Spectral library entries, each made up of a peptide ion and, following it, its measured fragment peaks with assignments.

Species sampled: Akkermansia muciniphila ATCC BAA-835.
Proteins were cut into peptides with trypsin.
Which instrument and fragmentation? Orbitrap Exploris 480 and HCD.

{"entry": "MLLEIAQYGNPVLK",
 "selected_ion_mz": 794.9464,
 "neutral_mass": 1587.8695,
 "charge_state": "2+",
 "mz": [101.071, 102.055, 104.053, 110.071, 115.087, 120.081, 129.102, 130.086, 136.076, 143.081, 143.118, 147.113, 159.092, 171.113, 173.129, 175.119, 183.113, 185.165, 193.097, 197.128, 200.139, 201.124, 214.119, 215.140, 217.137, 227.176, 228.135, 242.151, 243.133, 245.132, 249.160, 260.197, 271.164, 300.155, 313.192, 316.167, 356.219, 358.217, 374.175, 405.215, 456.318, 459.264, 487.259, 499.265, 558.298, 570.362, 588.820, 600.342, 621.326, 627.387, 629.846, 644.378, 667.390, 680.367, 730.892, 731.383, 770.415, 770.905, 771.418, 779.420, 781.442, 782.427, 786.415, 790.444, 809.946, 814.431, 827.926, 836.441, 839.968, 840.452, 841.929, 842.443, 892.982, 898.469, 900.485, 901.485, 902.477, 910.973, 918.505, 942.519, 944.508, 946.002, 946.498, 970.508, 972.499, 973.516, 982.521, 989.541, 997.529, 1006.548, 1019.552, 1036.450, 1102.627, 1144.589, 1175.616, 1176.623, 1214.645, 1231.671, 1241.662, 1344.760],
 "intensity": [31, 12, 35, 49, 13, 21, 67, 10, 64, 8, 14, 19, 10, 20, 12, 22, 11, 9, 16, 12, 17, 9, 8, 17, 74, 10, 13, 9, 37, 78, 17, 17, 10, 15, 8, 8, 30, 33, 14, 18, 52, 11, 57, 17, 10, 8, 11, 9, 12, 36, 19, 8, 20, 14, 12, 11, 9, 14, 12, 85, 13, 8, 9, 44, 23, 10, 12, 57, 9, 10, 11, 13, 50, 10, 9, 22, 13, 10, 30, 20, 9, 20, 26, 8, 13, 13, 8, 100, 8, 14, 12, 12, 44, 8, 11, 22, 10, 28, 9, 15],
 "assignment": ["imm. Q", "imm. E", "imm. M", "", "", "", "y1-H2O", "y1-NH3", "imm. Y", "", "", "y1", "", "", "", "", "", "", "", "", "", "", "", "", "a2", "", "", "", "", "b2", "", "y2", "", "", "", "", "int(LLE)", "b3", "", "", "y4", "a4", "b4", "", "", "y5", "", "b5", "", "y6", "", "", "", "", "", "", "", "", "", "", "", "", "", "y7", "", "", "", "", "", "", "", "", "", "", "", "y8-NH3", "", "", "y8", "", "", "", "", "", "", "", "", "y9", "", "", "", "", "y10", "", "", "", "y11-NH3", "y11", "", "y12"]}
Confidence: 0.99

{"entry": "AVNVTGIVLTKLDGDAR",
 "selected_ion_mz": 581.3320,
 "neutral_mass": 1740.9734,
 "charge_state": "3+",
 "mz": [102.055, 110.071, 120.081, 129.102, 136.075, 143.118, 169.098, 171.113, 173.093, 173.129, 175.119, 185.165, 186.124, 199.180, 201.123, 207.113, 213.160, 214.119, 227.176, 230.151, 235.108, 240.136, 246.156, 258.145, 270.182, 272.160, 285.156, 297.156, 315.166, 343.234, 348.192, 354.175, 356.230, 371.230, 372.185, 384.225, 386.204, 387.710, 400.256, 418.205, 428.252, 430.277, 438.235, 450.232, 457.275, 461.276, 468.250, 471.292, 476.298, 481.275, 484.313, 485.269, 494.773, 499.289, 514.291, 533.232, 540.817, 544.307, 549.299, 567.319, 571.824, 584.345, 585.355, 591.341, 600.852, 629.364, 632.370, 640.876, 646.315, 662.385, 670.883, 677.842, 679.887, 688.907, 697.418, 720.407, 721.356, 729.420, 733.421, 734.910, 743.402, 753.960, 770.887, 774.413, 777.440, 777.930, 786.444, 814.412, 842.464, 846.508, 875.459, 903.527, 988.542, 1012.562, 1087.611, 1113.605, 1200.691, 1257.719, 1326.719, 1358.760],
 "intensity": [3, 6, 10, 15, 7, 87, 4, 35, 3, 7, 14, 6, 30, 10, 6, 54, 4, 22, 6, 3, 37, 5, 57, 8, 5, 12, 35, 6, 20, 5, 18, 5, 7, 11, 6, 4, 4, 4, 12, 16, 4, 5, 5, 10, 4, 4, 5, 5, 12, 5, 3, 10, 7, 4, 5, 10, 8, 18, 21, 4, 6, 3, 3, 39, 4, 21, 6, 88, 23, 22, 4, 7, 62, 4, 100, 3, 8, 15, 62, 4, 3, 63, 5, 19, 4, 7, 35, 10, 3, 8, 42, 25, 38, 3, 27, 6, 3, 9, 4, 11],
 "assignment": ["", "", "", "", "", "a2", "", "b2", "", "int(VT-CO)", "y1", "int(IV-CO)", "int(VN-CO)", "", "int(VT)", "", "int(IV)", "int(VN)", "", "int(TK)", "", "int(VTG-H2O)", "y2", "int(VTG)", "int(GIV)", "int(TGI)", "b3", "int(NVT-H2O)", "int(NVT)", "int(LTK)", "", "", "a4", "int(VTGI)", "int(NVTG)", "b4", "", "y7++", "", "y4", "", "", "y8++", "", "a5", "", "b5-NH3", "", "", "", "", "b5", "y9++", "", "", "y5", "", "y10++", "", "", "", "", "", "", "y11++", "y12++", "", "", "y6", "", "y13-H2O++", "", "y13++", "", "", "", "", "y14++", "", "", "", "", "", "y7", "y15-H2O++", "y15-NH3++", "y15++", "", "", "", "y8", "", "y9", "", "y10", "", "y11", "y12", "", "y13"]}
Confidence: 0.99